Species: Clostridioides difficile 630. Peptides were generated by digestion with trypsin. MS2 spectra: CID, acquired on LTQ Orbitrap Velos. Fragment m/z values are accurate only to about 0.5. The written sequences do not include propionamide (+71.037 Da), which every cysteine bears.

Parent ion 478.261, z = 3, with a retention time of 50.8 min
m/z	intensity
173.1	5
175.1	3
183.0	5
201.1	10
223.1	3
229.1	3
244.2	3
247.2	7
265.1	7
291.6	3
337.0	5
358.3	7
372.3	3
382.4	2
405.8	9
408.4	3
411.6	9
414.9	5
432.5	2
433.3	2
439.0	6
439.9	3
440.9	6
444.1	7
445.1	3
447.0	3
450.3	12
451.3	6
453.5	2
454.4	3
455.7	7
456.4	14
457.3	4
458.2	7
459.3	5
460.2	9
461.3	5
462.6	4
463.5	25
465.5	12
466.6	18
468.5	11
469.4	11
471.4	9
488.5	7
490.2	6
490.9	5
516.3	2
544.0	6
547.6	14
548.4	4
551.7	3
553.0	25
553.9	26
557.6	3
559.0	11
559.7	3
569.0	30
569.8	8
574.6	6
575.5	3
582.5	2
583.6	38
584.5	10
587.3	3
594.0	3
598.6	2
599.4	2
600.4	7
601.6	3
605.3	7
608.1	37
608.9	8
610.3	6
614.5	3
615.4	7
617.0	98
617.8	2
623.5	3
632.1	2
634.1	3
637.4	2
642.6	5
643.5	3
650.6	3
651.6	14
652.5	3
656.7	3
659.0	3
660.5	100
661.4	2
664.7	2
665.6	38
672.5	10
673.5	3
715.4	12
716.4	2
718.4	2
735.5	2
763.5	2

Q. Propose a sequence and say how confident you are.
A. LSQEFIDEVKPK
Probability: 99%
Next best: nothing close

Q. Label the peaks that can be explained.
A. 244.2 is y(2)+ | 372.3 is y(3)+ | 471.4 is y(4)+ | 600.4 is y(5)+ | 715.4 is y(6)+ | 553.0 is y(9)++ | 617.0 is y(10)++ | 411.6 is y(10)+++ | 660.5 is y(11)++ | 201.1 is b(2)+ | 458.2 is b(4)+ | 605.3 is b(5)+ | 718.4 is b(6)+ | 651.6 is y(11)-H2O++ | 601.6 is y(5)+ iso1 | 716.4 is y(6)+ iso1

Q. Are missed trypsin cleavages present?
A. The peptide contains none.